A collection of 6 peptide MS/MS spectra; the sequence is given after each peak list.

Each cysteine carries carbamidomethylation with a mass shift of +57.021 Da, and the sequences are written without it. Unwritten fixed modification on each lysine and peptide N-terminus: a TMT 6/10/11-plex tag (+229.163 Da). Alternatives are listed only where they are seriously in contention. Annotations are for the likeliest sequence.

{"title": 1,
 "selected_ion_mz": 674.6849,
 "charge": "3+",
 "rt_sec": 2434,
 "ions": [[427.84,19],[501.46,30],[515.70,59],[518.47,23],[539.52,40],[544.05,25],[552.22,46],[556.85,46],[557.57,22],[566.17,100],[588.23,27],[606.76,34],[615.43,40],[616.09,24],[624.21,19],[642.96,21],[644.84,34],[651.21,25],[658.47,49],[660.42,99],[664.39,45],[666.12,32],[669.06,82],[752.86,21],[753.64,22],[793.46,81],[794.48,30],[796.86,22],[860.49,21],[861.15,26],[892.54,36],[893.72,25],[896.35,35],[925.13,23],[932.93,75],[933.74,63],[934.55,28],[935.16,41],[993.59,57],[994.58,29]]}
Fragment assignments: b8++ (566.17), precursor-H2O+++ (669.06), y7 (793.46), b7++ (515.70), y9 (993.59), b9++ (615.43), y8 (892.54), b14++ (896.35), y7 isotope (794.48), y5-NH3 (501.46), y9 isotope (994.58), y8 isotope (893.72), y5 (518.47), b12++ (796.86), b13++ (860.49), b11++ (752.86)
Proposed sequence: ARVPQTFTVDCSQAGR 0.99
Source protein: Filamin-C (Flnc, Q8VHX6)

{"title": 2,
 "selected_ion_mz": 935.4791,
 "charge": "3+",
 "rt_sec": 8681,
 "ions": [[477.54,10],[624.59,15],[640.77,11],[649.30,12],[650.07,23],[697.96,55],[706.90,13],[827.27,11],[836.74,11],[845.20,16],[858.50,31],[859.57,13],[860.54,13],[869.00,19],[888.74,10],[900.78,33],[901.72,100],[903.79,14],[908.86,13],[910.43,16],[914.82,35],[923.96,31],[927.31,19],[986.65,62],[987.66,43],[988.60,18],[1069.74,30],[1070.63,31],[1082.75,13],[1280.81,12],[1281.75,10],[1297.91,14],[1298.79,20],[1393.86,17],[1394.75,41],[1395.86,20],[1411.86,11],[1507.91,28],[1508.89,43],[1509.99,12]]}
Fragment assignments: y7 (986.65), y7 isotope (987.66), y5 (858.50), b7 (1069.74), b11 (1507.91), b10 (1393.86), b14++ (910.43), y3 (624.59), y10 (1297.91), y5 isotope (859.57), b9 or y10-NH3 (1280.81), y11 (1411.86), y2 (477.54)
Proposed sequence: FVEDSFDPNINPTIGASFM(ox)TK 0.90
Source protein: Ras-related protein Rab-22A (Rab22a, P35285)

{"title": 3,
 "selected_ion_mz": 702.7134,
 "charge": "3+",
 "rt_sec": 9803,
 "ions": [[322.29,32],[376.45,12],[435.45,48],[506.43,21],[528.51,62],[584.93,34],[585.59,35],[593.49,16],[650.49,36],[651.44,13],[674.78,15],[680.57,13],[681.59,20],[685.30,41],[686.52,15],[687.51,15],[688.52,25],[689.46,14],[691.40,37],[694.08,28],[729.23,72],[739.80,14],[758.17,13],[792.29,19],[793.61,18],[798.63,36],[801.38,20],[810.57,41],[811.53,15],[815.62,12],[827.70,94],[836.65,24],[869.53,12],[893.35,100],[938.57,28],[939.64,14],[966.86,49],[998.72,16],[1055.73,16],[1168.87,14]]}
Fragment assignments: b16++ (893.35), b15-H2O++ (827.70), b12++ (729.23), b9++ (528.51), b17++ (966.86), y3 (435.45), y7 (810.57), y6 (650.49), b6 (798.63), b10++ (584.93), y2 (322.29), y8 (938.57), b15++ (836.65), y4 (506.43), b14++ (801.38), b14-H2O++ (792.29), b8 (998.72), y5 (593.49), b9 (1055.73), y7 isotope (811.53), y8 isotope (939.64), b10 (1168.87), y6 isotope (651.44), b7 (869.53)
Proposed sequence: EAALALAEGLQCGSALFR 0.99

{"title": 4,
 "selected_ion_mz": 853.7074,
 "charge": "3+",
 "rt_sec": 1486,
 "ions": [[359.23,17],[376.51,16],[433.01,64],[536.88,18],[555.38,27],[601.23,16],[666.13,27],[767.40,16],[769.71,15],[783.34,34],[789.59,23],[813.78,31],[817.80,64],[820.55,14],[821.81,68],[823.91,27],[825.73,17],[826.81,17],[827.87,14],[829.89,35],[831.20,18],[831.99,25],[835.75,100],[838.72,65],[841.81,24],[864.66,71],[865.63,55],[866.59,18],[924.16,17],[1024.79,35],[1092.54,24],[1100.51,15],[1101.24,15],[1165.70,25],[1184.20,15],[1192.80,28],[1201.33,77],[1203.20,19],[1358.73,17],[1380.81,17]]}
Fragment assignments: b7 (1201.33), b14++ (1024.79), b17++ (1192.80), b8++ (666.13), b6++ (536.88), b12++ (924.16), y11 (1358.73), b1 (359.23), b7++ (601.23), y9 (1100.51), b17-H2O++ (1184.20), y17++ (1101.24)
Proposed sequence: EQWNREEEEEEENSYSSR 0.90
Source protein: Serine/threonine/tyrosine-interacting-like protein 2 (Styxl2, Q148W8)

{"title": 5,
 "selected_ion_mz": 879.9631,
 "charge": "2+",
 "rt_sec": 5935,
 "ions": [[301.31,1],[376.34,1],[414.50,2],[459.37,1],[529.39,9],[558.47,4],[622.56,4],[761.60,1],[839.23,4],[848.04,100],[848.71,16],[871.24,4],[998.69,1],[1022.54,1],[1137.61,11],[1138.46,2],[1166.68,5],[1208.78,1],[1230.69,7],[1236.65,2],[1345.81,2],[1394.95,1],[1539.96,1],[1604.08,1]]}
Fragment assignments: b8 (1137.61), b3 (529.39), y8 (1230.69), precursor-H2O++ (871.24), y3 (622.56), b8 isotope (1138.46), b9 (1236.65), b5 (761.60), b7 (1022.54), y1 (376.34), b1 (301.31)
Proposed sequence: ALDTMNFDVM(ox)K 0.99
Source protein: Polyadenylate-binding protein (Pabpc4, Q6PHQ9)

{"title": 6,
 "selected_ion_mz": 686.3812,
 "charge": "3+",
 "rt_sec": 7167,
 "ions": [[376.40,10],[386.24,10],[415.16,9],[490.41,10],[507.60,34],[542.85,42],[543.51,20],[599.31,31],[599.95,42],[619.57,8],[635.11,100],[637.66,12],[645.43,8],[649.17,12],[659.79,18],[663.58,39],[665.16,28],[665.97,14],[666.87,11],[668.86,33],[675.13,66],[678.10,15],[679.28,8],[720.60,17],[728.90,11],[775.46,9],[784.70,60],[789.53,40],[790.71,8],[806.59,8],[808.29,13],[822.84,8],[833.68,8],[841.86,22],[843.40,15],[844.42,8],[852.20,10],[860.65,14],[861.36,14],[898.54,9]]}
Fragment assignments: b10++ (635.11), b13++ (784.70), b8++ (542.85), y5 (789.53), b11++ (663.58), b7++ (507.60), b9++ (599.31), b12++ (720.60), y6-NH3 (843.40), y6 (860.65), a2 (386.24), y2 (490.41), y1 (376.40), b13-H2O++ (775.46), y13++ (822.84), y5 isotope (790.71), y6-NH3 isotope (844.42)
Proposed sequence: ALM(ox)AYAFALAGNQNK 0.90
Source protein: Murinoglobulin-1 (Mug1, P28665)

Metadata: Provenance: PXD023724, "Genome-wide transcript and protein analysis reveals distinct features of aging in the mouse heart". Species sampled: Mus musculus. Cross-sectional aging study of hearts from genetically diverse Diversity Outbred mice at 6, 12 and 18 months of age, combining transcriptome and TMT proteome data to find age-related changes and genetic loci modulating them. Ten mice of mixed age and sex were labelled per TMT 10-plex batch, and each batch was fractionated. Protease for the digest: trypsin. Fragmentation: CID; instrument: Orbitrap Fusion. MS2 resolution: low (0.5 m/z tolerance).